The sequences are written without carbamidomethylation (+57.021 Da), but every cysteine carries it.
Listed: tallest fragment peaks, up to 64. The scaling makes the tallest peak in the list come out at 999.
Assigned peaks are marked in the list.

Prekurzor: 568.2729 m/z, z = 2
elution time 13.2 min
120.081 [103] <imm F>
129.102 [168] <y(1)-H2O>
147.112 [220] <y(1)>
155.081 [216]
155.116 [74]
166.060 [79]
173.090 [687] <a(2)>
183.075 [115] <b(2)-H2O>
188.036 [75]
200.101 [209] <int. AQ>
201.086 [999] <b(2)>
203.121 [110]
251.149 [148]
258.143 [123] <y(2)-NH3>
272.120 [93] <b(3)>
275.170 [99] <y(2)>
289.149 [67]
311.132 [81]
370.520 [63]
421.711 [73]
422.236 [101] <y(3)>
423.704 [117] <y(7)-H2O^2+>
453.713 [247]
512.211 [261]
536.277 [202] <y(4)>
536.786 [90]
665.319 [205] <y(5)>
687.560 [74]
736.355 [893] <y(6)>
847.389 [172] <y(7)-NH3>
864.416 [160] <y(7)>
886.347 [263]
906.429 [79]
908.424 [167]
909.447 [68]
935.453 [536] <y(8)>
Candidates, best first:
1. AEAQAENFQK (99%)
Modifications: none | Molecular formula: C48H74N14O18 | Calculated monoisotopic mass: 1134.5306 Da | Explained intensity: 70% | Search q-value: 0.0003 | Measured neutral mass: 1134.531 Da | Residues whose order the peaks leave open: A1-E2

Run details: The sample was digested using trypsin. For these measurements the instrument was Orbitrap Exploris 480 and fragmentation was done by HCD.